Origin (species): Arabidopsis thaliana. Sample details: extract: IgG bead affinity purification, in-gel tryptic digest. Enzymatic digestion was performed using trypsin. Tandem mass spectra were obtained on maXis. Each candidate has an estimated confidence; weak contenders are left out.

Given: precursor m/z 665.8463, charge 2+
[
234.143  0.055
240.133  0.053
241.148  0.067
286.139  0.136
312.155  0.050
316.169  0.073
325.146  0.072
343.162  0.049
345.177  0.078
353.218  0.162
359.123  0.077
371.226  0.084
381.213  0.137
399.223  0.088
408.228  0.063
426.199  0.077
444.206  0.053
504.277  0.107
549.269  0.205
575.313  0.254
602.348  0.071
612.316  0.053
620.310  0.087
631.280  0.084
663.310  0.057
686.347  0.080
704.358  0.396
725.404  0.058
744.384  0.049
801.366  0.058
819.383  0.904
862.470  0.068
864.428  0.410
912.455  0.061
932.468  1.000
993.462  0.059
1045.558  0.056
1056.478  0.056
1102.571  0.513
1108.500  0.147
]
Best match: EVGLLDEASLER - 0.99
Modified residues: none; Chemical formula: C56H95N15O22; Monoisotopic mass: 1329.6776 Da; Error: +0.3 ppm; Backbone bonds with an ion: 7 of 11; Stretches of unproven order: E1-V2, S9-R12
Fragment assignments:
y_8: 932.47
y_7: 819.38
y_10: 1102.57
y_6: 704.36
y_5: 575.31
b_4-H2O: 381.21
b_3: 286.14
y_4: 504.28
b_4: 399.22
a_4: 371.23
y_6-H2O: 686.35
y_7-H2O: 801.37
y_9: 1045.56